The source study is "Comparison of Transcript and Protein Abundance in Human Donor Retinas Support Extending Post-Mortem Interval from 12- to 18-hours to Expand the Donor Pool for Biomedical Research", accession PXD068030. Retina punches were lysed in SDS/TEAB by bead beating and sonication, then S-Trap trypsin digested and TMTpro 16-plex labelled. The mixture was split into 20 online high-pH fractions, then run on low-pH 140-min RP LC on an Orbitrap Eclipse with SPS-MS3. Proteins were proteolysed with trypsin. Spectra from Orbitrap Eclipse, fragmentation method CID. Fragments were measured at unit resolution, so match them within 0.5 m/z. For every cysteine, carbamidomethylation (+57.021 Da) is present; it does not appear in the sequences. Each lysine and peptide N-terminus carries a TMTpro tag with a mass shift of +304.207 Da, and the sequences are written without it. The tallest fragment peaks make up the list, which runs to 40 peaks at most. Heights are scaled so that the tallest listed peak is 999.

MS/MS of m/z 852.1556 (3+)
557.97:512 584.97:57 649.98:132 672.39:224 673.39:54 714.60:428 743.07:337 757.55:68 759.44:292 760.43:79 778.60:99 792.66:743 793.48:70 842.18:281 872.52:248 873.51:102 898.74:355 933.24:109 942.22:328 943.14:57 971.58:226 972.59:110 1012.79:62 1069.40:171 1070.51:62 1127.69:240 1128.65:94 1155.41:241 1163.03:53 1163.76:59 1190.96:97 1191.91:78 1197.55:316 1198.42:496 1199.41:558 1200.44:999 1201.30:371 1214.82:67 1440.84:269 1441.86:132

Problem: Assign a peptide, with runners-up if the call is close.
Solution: LLSRPQDALEGVVLSPSLEAR
Chance of being right: 0.99

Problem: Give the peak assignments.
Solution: [(792.66, "b12++"), (557.97, "b7++"), (714.60, "b10++"), (898.74, "b14++"), (743.07, "b11++"), (942.22, "b15++"), (759.44, "y7+"), (842.18, "b13++"), (1440.84, "y14+"), (872.52, "y8+"), (1155.41, "b19++"), (1127.69, "y11+"), (971.58, "y9+"), (672.39, "y6+"), (1069.40, "y20++"), (1441.86, "y14+ iso1"), (649.98, "b9++"), (972.59, "y9+ iso1"), (933.24, "b15-H2O++"), (873.51, "y8+ iso1"), (778.60, "y15++"), (1190.96, "b20++"), (1128.65, "y11+ iso1"), (760.43, "y7+ iso1"), (757.55, "b4-NH3+"), (1012.79, "y19++"), (673.39, "y6+ iso1")]

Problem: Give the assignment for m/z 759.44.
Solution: The signal at m/z 759.44 is annotated y7+: the last 7 residues (SPSLEAR), charge 1+.

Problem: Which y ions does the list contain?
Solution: y6, y7, y8, y9, y11, y14, y15, y19 and y20.

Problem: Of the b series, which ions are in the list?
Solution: b7, b9, b10, b11, b12, b13, b14, b15, b19 and b20.

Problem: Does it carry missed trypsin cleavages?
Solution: The peptide contains none.